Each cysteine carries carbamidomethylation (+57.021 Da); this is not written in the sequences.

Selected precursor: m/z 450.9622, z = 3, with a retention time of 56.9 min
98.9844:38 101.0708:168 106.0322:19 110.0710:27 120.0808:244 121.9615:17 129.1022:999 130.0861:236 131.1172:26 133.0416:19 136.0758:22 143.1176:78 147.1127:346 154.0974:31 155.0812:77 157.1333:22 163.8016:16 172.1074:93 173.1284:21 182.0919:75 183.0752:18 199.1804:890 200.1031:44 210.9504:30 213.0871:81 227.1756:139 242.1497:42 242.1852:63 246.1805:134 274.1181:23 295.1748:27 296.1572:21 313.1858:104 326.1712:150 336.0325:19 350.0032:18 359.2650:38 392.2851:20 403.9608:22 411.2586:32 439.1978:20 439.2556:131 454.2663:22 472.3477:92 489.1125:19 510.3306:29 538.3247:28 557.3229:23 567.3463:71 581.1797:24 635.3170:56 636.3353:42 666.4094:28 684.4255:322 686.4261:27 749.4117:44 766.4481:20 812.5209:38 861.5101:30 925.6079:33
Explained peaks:
101.0708: imm. Q
129.1022: y1-H2O
130.0861: y1-NH3
147.1127: y1
172.1074: int. QA-CO
199.1804: a2
200.1031: int. QA
213.0871: int. PD
227.1756: b2
242.1497: int. IQ
242.1852: int. LK
246.1805: y2
313.1858: int. IQA
326.1712: int. PDI
359.2650: y3
439.2556: int. PDIL
454.2663: int. LKPD
472.3477: y4
538.3247: int. PDILV
666.4094: y6-H2O
684.4255: y6
812.5209: y7
861.5101: b8-H2O
925.6079: y8
Peptide: LIQALKPDILVK
Est. probability: 0.99
Modified residues: none
Formula: C64H115N15O16
Calculated mass: 1349.8646 Da
Cleavages seen: 8 of 11
Precursor neutral mass: 1349.865 Da
Order not shown by the fragments: Q3-A4, P7-D8

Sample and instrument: Cleavage enzyme: trypsin.